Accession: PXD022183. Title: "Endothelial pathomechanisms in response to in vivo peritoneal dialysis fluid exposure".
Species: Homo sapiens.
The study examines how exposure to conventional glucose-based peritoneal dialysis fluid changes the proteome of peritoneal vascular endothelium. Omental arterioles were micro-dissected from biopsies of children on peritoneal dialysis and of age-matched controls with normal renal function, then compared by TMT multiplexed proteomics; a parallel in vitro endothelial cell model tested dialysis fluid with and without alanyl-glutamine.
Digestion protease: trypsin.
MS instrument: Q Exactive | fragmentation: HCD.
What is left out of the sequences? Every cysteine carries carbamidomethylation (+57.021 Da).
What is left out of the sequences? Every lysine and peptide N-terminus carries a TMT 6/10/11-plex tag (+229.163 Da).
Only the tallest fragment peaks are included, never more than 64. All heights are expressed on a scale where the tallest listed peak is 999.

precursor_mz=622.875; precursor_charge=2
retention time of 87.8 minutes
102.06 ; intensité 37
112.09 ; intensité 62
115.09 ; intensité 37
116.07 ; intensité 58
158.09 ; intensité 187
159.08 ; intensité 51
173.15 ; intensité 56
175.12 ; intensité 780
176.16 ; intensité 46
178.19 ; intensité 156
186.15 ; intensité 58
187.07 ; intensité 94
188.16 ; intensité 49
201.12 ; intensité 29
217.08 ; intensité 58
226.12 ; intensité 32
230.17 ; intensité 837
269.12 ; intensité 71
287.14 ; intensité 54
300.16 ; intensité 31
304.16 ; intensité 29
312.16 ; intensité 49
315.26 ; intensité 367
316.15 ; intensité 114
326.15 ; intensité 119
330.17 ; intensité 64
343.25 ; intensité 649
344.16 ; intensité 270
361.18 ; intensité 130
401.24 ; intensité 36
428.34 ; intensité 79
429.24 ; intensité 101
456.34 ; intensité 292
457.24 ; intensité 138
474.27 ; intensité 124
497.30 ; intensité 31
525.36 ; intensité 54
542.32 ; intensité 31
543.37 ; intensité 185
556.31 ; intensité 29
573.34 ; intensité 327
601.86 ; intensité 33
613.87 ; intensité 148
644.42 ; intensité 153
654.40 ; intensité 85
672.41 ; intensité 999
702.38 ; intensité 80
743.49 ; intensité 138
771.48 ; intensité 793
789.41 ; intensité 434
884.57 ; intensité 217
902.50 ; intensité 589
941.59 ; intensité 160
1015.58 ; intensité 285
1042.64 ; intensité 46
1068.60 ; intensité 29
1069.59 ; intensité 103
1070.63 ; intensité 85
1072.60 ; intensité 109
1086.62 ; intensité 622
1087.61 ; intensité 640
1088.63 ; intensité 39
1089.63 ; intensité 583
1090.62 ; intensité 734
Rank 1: LISEVIGER
Est. probability: 99%
Modifications: only the fixed ones
Molecular formula: C52[13C]4H98N13[15N]O17
Calculated mass: 1243.7339 Da
Bond coverage: 8 of 8
Organism: Homo sapiens
Precursor neutral mass: 1243.735 Da
Peak annotations: 672.41 [b4]; 230.17 [whole tag]; 771.48 [b5]; 175.12 [y1]; 343.25 [b1]; 902.50 [y8]; 789.41 [y7]; 315.26 [a1]; 573.34 [y5]; 456.34 [b2]; 344.16 [y3-NH3]; 884.57 [b6]; 158.09 [y1-NH3]; 543.37 [b3]; 941.59 [b7]; 644.42 [a4]; 613.87 [precursor-H2O(2+)]; 457.24 [y4-NH3]; 743.49 [a5]; 361.18 [y3]; 474.27 [y4]; 316.15 [int(SEV)]; 429.24 [int(ISEV)]; 187.07 [int(GE)]; 654.40 [b4-H2O]; 1070.63 [b8]; 702.38 [y6]; 428.34 [a2]; 330.17 [int(ISE)]; 112.09 [imm(R-NH3)]; 217.08 [int(SE)]; 525.36 [b3-H2O]; 287.14 [y2-NH3]; 159.08 [int(GE-CO)]; 312.16 [int(ISE-H2O)]; 1042.64 [a8]; 102.06 [imm(E)]; 300.16 [int(IGE)]; 304.16 [y2]; 556.31 [y5-NH3]; 201.12 [int(IS)]